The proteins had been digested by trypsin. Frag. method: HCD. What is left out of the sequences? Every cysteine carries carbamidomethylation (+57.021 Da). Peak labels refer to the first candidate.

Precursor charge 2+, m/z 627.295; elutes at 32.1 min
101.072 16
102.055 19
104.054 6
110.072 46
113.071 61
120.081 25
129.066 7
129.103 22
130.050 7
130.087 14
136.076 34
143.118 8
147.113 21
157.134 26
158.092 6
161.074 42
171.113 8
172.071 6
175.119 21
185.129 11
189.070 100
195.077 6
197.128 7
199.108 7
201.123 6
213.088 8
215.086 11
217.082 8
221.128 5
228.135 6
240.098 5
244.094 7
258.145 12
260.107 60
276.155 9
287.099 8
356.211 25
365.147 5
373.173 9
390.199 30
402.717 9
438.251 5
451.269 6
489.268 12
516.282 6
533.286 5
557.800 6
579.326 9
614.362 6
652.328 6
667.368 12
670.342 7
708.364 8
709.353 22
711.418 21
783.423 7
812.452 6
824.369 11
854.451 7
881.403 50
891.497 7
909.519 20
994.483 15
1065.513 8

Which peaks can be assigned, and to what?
{"147.113": "y1 +K", "276.155": "y2 +E", "390.199": "y3 +N", "489.268": "y4 +V", "652.328": "y5 +Y", "709.353": "y6 +G", "881.403": "y8 +GN[+0.9840]", "994.483": "y9 +L", "1065.513": "y10 +A", "189.070": "b2 +GM", "260.107": "b3 +A", "129.103": "y1-H2O", "130.087": "y1-NH3", "258.145": "y2-H2O", "373.173": "y3-NH3", "161.074": "a2", "143.118": "int. LG-CO", "157.134": "int. AL-CO", "171.113": "int. LG", "185.129": "int. AL", "244.094": "int. NE", "102.055": "immonium E", "104.054": "immonium M", "136.076": "immonium Y"}

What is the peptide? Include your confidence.
1. GMALGN[+0.9840]GYVNEK (prob. 0.99)

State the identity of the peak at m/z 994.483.
The peak at m/z 994.483 is the ion y9, which here means the last 9 residues (LGNGYVNEK), charge 1+.

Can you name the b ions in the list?
b2 and b3.